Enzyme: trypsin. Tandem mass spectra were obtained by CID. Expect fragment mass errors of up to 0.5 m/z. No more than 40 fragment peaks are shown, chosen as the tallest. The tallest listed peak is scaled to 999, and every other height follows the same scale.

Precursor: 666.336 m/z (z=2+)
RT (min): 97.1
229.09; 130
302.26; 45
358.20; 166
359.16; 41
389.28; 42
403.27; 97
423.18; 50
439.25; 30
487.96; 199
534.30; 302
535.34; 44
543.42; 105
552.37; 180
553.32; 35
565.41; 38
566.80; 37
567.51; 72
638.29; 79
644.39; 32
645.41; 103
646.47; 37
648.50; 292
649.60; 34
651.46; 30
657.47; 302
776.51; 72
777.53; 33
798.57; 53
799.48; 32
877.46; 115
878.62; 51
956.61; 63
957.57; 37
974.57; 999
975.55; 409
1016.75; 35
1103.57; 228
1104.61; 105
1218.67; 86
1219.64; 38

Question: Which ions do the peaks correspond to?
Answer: y2+ +FK(+8.01) 302.26 | y3+ +T 403.27 | y4+ +M 534.30 | y6+ +LE 776.51 | y7+ +T 877.46 | y7++ 439.25 | y8+ +P 974.57 | y8++ 487.96 | y9+ +E 1103.57 | y9++ 552.37 | y10+ +D 1218.67 | b2+ +ID 229.09 | b3+ +E 358.20 | b7+ 798.57 | y5-H2O+ 645.41 | y8-H2O+ 956.61 | y9-H2O++ 543.42 | b6-H2O+ 651.46 | prec-H2O++ 657.47 | b3+ isotope 359.16 | y4+ isotope 535.34 | y5-H2O+ isotope 646.47 | y6+ isotope 777.53 | b7+ isotope 799.48 | y7+ isotope 878.62 | y8+ isotope 975.55 | y9+ isotope 1104.61 | y10+ isotope 1219.64

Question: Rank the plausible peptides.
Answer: IDEPTLEMTFK(+8.01), probability 99%

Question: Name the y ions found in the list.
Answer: y2, y3, y4, y6, y7, y8, y9 and y10.